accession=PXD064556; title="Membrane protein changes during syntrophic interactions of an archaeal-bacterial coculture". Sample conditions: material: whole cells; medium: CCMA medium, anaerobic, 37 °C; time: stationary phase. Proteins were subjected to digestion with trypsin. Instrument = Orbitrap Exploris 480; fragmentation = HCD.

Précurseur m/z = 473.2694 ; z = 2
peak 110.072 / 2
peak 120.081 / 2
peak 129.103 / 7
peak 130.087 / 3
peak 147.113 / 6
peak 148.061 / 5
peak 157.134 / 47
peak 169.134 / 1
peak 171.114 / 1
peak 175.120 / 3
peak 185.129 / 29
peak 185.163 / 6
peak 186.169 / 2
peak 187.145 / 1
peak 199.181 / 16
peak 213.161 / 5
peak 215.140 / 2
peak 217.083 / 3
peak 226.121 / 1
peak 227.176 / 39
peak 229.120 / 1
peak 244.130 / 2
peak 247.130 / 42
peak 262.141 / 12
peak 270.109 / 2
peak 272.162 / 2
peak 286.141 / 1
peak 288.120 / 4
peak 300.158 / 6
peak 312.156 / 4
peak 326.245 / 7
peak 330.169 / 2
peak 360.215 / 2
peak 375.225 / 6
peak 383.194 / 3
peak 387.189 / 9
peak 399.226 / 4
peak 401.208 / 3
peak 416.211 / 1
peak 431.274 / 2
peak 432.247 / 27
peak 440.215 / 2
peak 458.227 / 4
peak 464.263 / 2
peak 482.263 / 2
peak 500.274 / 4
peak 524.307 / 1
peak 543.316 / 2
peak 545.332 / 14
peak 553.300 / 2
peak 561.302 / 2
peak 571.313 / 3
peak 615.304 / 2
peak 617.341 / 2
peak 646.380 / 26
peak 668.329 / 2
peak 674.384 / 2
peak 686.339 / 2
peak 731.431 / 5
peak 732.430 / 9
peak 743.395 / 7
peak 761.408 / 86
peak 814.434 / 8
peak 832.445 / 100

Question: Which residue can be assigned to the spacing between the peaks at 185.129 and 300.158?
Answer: It works out to 115.029, which fits aspartate (D) (residue mass 115.027).

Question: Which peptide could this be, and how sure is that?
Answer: IADTLGLDK [99%]

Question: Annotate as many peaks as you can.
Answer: y1 = 147.113, y2 = 262.141, y3 = 375.225, y4 = 432.247, y5 = 545.332, y6 = 646.380, y7 = 761.408, y8 = 832.445, b2 = 185.129, b3 = 300.158, b4 = 401.208, b6 = 571.313, y1-H2O = 129.103, y1-NH3 = 130.087, y2-H2O = 244.130, y7-H2O = 743.395, y8-H2O = 814.434, b4-H2O = 383.194, b6-H2O = 553.300, a2 = 157.134, a3 = 272.162, a6 = 543.316, precursor-H2O++ = 464.263, int LG = 171.114, int TL-CO = 187.145, int TL = 215.140, int DT = 217.083, int LD = 229.120, int ADT-H2O = 270.109, int GLD = 286.141, int ADT = 288.120, int DTL-H2O = 312.156, int DTL = 330.169, int DTLG = 387.189, int LGLD = 399.226

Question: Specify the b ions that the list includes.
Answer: b2, b3, b4 and b6.

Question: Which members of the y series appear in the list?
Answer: y1, y2, y3, y4, y5, y6, y7 and y8.

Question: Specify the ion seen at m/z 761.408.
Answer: The peak at m/z 761.408 is assigned to y7, which represents the last 7 residues (DTLGLDK), charge 1+.